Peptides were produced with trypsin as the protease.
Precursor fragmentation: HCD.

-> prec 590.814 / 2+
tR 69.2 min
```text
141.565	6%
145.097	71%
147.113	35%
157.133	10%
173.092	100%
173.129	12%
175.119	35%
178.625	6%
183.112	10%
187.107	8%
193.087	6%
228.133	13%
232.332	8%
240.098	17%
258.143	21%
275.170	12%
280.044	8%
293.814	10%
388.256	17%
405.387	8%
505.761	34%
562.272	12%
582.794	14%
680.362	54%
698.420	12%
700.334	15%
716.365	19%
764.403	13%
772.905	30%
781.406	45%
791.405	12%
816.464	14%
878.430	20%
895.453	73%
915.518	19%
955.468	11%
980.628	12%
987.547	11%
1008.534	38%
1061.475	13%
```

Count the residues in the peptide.
The peptide has 10 residues.

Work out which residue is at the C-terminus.
Lysine, symbol K.

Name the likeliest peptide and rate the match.
TALNTYELQK [0.99]

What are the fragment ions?
y1 +K 147.113; y2 +Q 275.170; y3 +L 388.256; y5 +YE 680.362; y6 +T 781.406; y7 +N 895.453; y8 +L 1008.534; b2 +TA 173.092; y2-NH3 258.143; y7-NH3 878.430; a2 145.097; internal LN 228.133

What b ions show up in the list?
b2.

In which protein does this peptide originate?
Uncharacterized protein (B9G79_08115, A0A1Z3NDD5, Bdellovibrio bacteriovorus), residues 598 to 607.

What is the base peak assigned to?
For m/z 173.092, the assignment is b2: the first 2 residues (TA), charge 1+.

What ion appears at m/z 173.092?
The signal at m/z 173.092 is annotated b2: the first 2 residues (TA), charge 1+.